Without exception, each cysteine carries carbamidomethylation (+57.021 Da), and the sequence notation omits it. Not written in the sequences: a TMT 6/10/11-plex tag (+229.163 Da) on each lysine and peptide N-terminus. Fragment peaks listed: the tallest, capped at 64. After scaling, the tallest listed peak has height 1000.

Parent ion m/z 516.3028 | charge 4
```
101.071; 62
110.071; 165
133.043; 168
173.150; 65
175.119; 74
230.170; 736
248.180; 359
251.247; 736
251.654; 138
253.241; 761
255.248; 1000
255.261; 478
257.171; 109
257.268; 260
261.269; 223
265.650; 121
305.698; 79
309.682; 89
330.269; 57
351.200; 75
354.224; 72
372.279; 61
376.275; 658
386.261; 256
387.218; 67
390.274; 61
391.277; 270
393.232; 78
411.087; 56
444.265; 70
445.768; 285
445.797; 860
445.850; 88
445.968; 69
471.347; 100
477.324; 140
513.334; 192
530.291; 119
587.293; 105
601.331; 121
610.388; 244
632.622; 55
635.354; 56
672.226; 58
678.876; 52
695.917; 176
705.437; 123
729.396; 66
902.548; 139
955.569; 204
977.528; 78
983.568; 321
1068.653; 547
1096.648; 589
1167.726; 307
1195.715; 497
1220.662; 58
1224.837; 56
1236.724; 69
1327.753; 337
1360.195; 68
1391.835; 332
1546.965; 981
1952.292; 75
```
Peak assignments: imm(Q) at 101.071; imm(H) at 110.071; imm(C(cam)) at 133.043; cleaved tag at 230.170; y2^2 at 257.171; y3^2 at 305.698; y4^2 at 354.224; y1 at 376.275; b5^2 at 387.218; y2 at 513.334; y3 at 610.388; a7 at 955.569; b7 at 983.568; a8 at 1068.653; b8 at 1096.648; a9 at 1167.726; b9 at 1195.715
Peptide call: AGMQRPLLVCPPHK
Conf.: 99%
PTMs: only the fixed ones
Theoretical neutral mass: 2061.1745 Da
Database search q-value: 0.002

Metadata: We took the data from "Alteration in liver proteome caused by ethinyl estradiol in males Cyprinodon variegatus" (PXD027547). The specimen is from Cyprinodon variegatus. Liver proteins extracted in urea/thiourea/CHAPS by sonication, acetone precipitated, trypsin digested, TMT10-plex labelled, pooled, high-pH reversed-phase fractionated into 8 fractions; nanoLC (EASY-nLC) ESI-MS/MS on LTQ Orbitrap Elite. Recorded for this sample: run type: fraction series; material: liver; sex: male; TMT mix: 5 ethinyl estradiol 100 ng/L pools and 5 solvent control (DMSO) pools; time: 7 days exposure. Digestion: trypsin. The spectra were recorded on LTQ Orbitrap Elite.